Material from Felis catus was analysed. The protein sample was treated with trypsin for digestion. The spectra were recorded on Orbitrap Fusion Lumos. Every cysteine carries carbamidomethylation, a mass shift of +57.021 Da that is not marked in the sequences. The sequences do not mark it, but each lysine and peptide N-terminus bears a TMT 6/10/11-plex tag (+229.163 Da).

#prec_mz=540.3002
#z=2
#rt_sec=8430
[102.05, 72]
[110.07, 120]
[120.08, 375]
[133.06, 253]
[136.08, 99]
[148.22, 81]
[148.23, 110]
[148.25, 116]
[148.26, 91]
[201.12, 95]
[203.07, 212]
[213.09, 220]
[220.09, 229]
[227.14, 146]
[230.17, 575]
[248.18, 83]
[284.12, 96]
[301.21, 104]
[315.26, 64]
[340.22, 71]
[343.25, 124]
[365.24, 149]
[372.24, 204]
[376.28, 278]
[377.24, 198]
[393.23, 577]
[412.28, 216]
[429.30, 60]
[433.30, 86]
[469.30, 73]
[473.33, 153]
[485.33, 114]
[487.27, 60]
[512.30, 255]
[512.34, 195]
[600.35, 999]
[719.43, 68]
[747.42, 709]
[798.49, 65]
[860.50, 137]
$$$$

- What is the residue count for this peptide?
  Residue count: 8.

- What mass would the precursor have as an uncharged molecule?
  1078.586 Da = 2 × (m/z − 1.00728).

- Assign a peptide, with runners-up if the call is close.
  AAIDFLSN
Chance of being right: 0.99

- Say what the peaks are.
  y1	133.06
y2	220.09
b1	301.21
b2	372.24
b3	485.33
b4	600.35
b5	747.42
b6	860.50
y2-NH3	203.07
a5	719.43
int. LS	201.12
immonium F	120.08
cleaved tag	230.17

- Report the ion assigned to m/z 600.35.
  m/z 600.35 is labelled b4, which refers to the first 4 residues (AAID), charge 1+.

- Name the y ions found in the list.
  y1 and y2.

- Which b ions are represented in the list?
  b1, b2, b3, b4, b5 and b6.

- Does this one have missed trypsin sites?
  No missed sites.